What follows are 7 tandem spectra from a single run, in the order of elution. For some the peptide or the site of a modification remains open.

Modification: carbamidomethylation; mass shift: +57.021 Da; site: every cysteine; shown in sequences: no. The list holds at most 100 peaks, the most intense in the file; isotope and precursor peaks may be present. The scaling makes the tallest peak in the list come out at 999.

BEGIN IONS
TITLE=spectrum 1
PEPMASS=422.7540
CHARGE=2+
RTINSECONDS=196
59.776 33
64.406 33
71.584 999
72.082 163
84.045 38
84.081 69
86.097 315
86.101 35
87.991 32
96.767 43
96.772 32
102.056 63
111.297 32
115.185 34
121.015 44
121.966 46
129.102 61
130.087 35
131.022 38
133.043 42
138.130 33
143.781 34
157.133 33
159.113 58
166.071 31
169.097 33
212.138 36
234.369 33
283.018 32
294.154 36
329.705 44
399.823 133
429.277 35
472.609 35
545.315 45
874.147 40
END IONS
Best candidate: TVVRQNK (55%); something else (45%)
Ions assigned: 545.315 y4, 129.102 y1-H2O, 130.087 y1-NH3, 72.082 imm V, 84.045 imm Q-NH3, 84.081 imm K-NH3

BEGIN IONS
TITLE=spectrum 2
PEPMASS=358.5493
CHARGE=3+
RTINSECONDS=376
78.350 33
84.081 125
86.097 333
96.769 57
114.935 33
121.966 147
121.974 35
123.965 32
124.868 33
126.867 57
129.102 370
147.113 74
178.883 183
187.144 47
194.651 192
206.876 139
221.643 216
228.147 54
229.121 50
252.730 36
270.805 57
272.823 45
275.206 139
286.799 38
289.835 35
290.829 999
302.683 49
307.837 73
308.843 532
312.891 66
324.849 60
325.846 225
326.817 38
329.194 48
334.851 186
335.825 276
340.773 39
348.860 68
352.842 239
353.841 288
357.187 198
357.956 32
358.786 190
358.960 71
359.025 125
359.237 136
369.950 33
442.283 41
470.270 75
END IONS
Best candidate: AREITDLKK (70%); something else (30%)
Ions assigned: 147.113 y1, 275.206 y2, 194.651 y3++, 302.683 y5++, 228.147 b2, 470.270 b4, 129.102 y1-H2O, 329.194 a3, 84.081 imm K-NH3, 86.097 imm L/I

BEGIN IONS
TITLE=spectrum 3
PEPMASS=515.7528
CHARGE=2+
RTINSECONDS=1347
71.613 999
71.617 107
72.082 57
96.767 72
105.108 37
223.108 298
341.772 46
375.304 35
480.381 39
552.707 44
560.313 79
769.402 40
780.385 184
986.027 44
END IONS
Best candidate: SYGYAINSR (60%); something else (40%)
Ions assigned: 560.313 y5, 780.385 y7, 223.108 a2

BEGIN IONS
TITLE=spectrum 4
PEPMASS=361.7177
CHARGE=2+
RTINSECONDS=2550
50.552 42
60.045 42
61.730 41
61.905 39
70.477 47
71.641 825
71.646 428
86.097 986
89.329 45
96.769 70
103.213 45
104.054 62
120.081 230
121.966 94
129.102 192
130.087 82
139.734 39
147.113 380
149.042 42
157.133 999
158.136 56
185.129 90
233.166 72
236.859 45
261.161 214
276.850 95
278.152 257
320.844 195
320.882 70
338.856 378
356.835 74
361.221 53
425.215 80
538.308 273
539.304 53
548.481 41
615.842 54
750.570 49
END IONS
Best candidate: no peptide assigned

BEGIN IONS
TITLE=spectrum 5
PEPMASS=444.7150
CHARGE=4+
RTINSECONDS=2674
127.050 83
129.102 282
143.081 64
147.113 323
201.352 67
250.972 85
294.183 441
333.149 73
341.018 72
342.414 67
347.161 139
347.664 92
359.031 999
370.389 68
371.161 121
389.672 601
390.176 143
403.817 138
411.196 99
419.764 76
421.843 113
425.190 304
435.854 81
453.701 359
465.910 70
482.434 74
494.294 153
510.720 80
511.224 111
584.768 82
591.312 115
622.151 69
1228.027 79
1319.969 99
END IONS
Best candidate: none found

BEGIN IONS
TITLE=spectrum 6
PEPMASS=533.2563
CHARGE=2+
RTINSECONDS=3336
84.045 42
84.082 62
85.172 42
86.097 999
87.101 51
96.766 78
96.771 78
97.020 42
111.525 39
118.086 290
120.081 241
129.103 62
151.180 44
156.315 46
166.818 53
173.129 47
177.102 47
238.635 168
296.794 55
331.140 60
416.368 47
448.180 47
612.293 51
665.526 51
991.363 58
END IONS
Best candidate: CGLQGFDGIV (30%); something else (70%)
Ions assigned: 118.086 y1, 331.140 b3, 448.180 int(QGFD), 84.045 imm Q-NH3, 86.097 imm L/I, 120.081 imm F, 87.101 imm L/I 13C

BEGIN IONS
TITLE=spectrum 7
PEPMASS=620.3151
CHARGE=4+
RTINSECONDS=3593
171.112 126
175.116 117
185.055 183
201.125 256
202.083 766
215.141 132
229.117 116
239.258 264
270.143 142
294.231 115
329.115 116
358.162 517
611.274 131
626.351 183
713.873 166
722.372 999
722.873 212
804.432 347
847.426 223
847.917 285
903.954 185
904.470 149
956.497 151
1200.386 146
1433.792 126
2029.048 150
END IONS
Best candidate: SNLEDILSYPKDFACVHQTLK (90%)
Formula: C110H172N28O35S
Calculated monoisotopic mass: 2477.2261 Da
Error: +2.1 ppm
From protein: Plasma protease C1 inhibitor (Serping1, Q6P734)
Ions assigned: 626.351 y5, 956.497 y8, 722.372 y12++, 847.426 y14++, 903.954 y15++, 202.083 b2, 713.873 y12-NH3++, 185.055 b2-NH3, 201.125 int(LS), 215.141 int(TL), 229.117 int(DI), 358.162 int(LED), 722.873 y12++ 13C

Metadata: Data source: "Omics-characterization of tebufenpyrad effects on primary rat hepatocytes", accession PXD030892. Organism of origin: Rattus norvegicus. The study examines how the pesticide and mitochondrial complex I inhibitor tebufenpyrad affects liver cells using proteomics. Primary rat hepatocytes were exposed for 24 hours to tebufenpyrad or a DMSO solvent control in triplicate, and both cell lysates and culture media (secretome) were analysed. Cells lysed in IP lysis buffer; media proteins acetone-precipitated; urea denaturation, TCEP reduction, iodoacetamide alkylation, trypsin digestion, C18 tip desalting; LC-MS/MS on Q Exactive. Sample conditions: treatment: vehicle (DMSO); dose: 0 µM (1% DMSO); time: 24 h. Enzymatic digestion was performed using trypsin. Instrument = Q Exactive.